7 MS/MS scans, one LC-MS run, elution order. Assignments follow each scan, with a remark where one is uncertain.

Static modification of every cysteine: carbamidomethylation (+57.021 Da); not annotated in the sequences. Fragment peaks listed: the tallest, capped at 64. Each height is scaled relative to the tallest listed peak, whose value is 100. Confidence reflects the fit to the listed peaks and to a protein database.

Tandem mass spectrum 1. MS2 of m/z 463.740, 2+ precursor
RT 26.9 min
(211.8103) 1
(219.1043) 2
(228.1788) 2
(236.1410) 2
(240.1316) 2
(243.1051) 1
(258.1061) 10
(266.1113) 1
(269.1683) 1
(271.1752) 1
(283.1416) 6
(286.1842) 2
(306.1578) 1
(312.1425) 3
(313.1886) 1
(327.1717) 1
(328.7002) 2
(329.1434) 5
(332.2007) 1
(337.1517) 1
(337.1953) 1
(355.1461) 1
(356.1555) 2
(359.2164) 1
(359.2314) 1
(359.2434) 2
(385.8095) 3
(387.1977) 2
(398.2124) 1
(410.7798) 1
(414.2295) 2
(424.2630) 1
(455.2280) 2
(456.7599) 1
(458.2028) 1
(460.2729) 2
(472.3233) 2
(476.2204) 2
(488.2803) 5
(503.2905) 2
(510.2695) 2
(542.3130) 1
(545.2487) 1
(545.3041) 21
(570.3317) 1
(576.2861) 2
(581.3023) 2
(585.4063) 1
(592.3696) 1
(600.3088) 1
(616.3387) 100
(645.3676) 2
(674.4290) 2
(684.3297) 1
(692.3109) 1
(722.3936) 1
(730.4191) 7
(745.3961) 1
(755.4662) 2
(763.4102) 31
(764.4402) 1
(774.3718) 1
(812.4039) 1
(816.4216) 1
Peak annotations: y3 +ALR (359.24); y4 +E (488.28); y5 +G (545.30); y6 +A (616.34); y7 +F (763.41); y2-NH3 (271.18); y7-H2O (745.40); a2 (283.14); p-NH3^2 (455.23); AGE internal (258.11); AGEA internal (329.14)
Likeliest peptide: YFAGEALR (confident, 99%)
From protein: Alpha-ketoglutaric semialdehyde dehydrogenase xylA (xylA, A0A0H3C801)

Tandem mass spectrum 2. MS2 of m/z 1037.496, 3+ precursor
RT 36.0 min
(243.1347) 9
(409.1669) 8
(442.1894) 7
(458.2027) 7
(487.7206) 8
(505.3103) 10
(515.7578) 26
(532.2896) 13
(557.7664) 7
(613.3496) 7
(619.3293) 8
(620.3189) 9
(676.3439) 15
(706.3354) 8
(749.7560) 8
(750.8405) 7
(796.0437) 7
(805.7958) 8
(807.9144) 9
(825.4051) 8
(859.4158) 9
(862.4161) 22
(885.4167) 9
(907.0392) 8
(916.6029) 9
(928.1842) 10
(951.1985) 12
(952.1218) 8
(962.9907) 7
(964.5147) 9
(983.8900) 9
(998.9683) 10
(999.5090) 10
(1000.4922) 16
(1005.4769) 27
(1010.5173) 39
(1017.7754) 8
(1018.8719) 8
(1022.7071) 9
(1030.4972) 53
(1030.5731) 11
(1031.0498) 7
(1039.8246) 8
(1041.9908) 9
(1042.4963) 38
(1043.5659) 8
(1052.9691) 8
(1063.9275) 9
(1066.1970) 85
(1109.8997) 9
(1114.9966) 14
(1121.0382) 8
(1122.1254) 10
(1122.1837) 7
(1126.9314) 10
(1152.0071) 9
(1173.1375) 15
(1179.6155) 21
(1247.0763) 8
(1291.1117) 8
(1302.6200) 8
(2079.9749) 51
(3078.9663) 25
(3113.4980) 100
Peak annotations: y4 (532.29); y5 +S (619.33); y6 +G (676.34); y8 +GE (862.42); y10 +PA (1030.50); y10^2 (515.76); y20^2 (998.97); b4 (458.20); b10^2 (557.77); b13^2 +PEA (706.34); b19^2 (1005.48)
Likeliest peptide: GERDPM[+15.9949]AVIEPEASPLTAEAPAGEGSPM[+15.9949]LR (fairly confident, 90%)
From protein: DUF4167 domain-containing protein (CCNA_00920, A0A0H3C6N5)

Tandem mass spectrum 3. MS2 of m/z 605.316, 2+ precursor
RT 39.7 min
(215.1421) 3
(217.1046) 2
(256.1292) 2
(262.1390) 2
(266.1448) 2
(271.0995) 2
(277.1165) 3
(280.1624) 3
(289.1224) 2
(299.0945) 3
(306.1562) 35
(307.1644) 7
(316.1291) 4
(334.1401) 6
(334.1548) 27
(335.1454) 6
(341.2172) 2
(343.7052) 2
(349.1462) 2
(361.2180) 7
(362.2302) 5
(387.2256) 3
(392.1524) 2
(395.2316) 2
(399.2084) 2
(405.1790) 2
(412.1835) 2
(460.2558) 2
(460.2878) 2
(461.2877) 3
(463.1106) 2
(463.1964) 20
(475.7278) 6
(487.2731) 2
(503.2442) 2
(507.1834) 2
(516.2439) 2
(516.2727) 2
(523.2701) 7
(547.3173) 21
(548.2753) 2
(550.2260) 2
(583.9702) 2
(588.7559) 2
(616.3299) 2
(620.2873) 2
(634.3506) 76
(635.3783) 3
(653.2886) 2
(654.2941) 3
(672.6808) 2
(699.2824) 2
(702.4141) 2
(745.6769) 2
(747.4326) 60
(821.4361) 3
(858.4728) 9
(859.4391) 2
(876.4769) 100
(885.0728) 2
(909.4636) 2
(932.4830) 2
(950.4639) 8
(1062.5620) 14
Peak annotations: y3 +VSR (361.22); y4 +V (460.29); y5 +S (547.32); y6 +S (634.35); y7 +L (747.43); y8 +E (876.48); y9 +W (1062.56); b2 +FW (334.15); b3 +E (463.20); y8-H2O (858.47); y8-NH3 (859.44); y9-NH3^2 (523.27); a2 (306.16); WE internal (316.13); LSSV internal (387.23); WELS internal (516.24)
Likeliest peptide: FWELSSVVSR (confident, 99%)
From protein: Polyphosphate kinase (ppk1, A0A0H3C7E3)

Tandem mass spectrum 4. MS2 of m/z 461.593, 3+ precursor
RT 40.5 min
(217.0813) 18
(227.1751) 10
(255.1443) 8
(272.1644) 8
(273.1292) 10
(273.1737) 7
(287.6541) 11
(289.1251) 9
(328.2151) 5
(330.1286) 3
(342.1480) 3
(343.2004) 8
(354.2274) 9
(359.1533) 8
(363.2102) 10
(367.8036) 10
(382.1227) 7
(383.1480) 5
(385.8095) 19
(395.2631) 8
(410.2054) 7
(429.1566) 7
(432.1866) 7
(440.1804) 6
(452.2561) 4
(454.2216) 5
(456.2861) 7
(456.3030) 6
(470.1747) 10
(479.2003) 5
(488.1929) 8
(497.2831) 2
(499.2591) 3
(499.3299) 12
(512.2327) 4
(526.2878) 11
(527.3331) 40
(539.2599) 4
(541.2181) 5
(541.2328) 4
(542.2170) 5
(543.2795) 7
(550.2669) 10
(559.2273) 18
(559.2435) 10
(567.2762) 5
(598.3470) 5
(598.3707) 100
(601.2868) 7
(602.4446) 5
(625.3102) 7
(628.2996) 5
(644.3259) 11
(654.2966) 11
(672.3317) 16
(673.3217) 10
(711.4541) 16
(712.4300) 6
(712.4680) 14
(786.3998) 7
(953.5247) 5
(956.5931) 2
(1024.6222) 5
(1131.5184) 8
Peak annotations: y4 (456.29); y5 +A (527.33); y6 +A (598.37); y7 +I (711.45); y10 +AEL (1024.62); b4 (359.15); b6 +AE (559.24); b7 +L (672.33); y2-NH3 (255.14); b6-H2O (541.22); b7-H2O (654.30); a7 (644.33); EAE internal (330.13)
Likeliest peptide: AASEAELIAAALPR (fairly confident, 90%)
From protein: Imidazolonepropionase (hutI, B8H2S2)

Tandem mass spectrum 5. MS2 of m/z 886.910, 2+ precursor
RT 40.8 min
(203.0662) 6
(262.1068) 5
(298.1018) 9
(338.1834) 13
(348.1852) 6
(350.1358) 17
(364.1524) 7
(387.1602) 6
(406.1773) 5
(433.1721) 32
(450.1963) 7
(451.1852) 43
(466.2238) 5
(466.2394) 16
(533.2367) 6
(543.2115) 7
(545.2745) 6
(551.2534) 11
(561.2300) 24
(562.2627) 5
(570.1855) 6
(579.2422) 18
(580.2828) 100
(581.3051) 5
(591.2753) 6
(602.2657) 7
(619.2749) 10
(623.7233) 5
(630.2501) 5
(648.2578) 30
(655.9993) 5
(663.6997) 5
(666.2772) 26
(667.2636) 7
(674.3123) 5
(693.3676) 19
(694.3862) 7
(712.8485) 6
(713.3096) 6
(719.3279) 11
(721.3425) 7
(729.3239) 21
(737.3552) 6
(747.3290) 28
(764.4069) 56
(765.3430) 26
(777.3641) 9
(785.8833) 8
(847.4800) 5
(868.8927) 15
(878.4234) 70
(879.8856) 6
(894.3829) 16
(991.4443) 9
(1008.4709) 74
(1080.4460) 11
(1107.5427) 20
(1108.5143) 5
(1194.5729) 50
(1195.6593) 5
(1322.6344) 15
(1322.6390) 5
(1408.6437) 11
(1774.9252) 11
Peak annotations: y2 +YR (338.18); y3 +Q (466.24); y4 +N (580.28); y5 +I (693.37); y6 +A (764.41); y8 +ED (1008.47); y9 +V (1107.54); y10 +S (1194.57); y11 +Q (1322.63); y13^2 +FT (785.88); b2 +SD (203.07); b3 +F (350.14); b4 +T (451.19); b5 +Q (579.24); b6 +S (666.28); b7 +V (765.34); b8 +E (894.38); b10 +DA (1080.45); y8-NH3 (991.44); y9-H2O^2 (545.27); y13-NH3^2 (777.36); b4-H2O (433.17); b5-H2O (561.23); b6-H2O (648.26); b7-H2O (747.33); DFT internal (364.15)
Likeliest peptide: SDFTQSVEDAINQYR (confident, 99%)
From protein: Type I restriction-modification system restriction subunit (CCNA_00659, A0A0H3C5A5)

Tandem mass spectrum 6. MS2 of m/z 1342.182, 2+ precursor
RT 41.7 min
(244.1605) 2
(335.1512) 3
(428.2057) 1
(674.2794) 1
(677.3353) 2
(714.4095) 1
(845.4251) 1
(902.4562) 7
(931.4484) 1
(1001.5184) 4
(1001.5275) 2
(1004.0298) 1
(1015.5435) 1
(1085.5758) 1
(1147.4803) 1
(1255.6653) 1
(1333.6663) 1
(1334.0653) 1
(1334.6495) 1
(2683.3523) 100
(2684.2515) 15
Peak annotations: y2 +CR (335.15); y5 +TLQ (677.34); y7 +PA (845.43); y8 +G (902.46); y9 +V (1001.52); p-NH3^2 (1333.67); p (2683.35)
Likeliest peptide: IAAGEVIGCLATSEGPGVVGPATLQCR (tentative, 60%); or something unlisted (tentative, 40%)

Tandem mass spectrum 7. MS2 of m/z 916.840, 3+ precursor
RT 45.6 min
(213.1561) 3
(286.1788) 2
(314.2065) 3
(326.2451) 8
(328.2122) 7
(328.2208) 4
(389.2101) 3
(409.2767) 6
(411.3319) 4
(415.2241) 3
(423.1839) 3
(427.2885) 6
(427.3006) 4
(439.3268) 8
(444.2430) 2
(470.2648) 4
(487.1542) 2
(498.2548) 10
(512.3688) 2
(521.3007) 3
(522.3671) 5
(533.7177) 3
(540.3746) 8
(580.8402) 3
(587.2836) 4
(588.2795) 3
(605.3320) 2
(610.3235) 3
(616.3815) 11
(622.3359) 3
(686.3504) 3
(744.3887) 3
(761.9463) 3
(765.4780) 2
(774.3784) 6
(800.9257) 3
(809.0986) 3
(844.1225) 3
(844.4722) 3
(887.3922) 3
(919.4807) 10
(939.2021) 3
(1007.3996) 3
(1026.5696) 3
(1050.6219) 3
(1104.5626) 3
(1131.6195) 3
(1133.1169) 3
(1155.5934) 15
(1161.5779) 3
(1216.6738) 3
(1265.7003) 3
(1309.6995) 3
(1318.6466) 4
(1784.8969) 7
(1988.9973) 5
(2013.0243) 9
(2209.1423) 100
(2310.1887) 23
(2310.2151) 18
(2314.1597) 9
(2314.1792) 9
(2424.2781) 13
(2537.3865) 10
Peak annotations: y5 (616.38); y9^2 (521.30); y11^2 +AM (622.34); y17 (1784.90); y19 +VE (2013.02); y21 +PV (2209.14); y22 +T (2310.19); y22^2 (1155.59); b2 +LV (213.16); b3 +I (326.25); b4 +L (439.33); b5 +T (540.37); y25-NH3^2 (1309.70); b5-H2O (522.37); a4 (411.33); ILT internal (328.22); VILT internal (427.29); PVVENA internal (610.32)
Likeliest peptide: LVILTPVVENAIAGDAMRPGDVLQTR (fairly confident, 90%)
From protein: Leucyl aminopeptidase (CCNA_03032, A0A0H3CDR6)

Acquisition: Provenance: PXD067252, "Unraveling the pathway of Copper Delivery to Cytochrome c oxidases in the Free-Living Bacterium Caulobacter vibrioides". The sample under study is from Caulobacter vibrioides NA1000. Recorded for this sample: strain: NA1000; material: whole cells. The proteins underwent trypsin digestion. Which instrument? timsTOF Pro.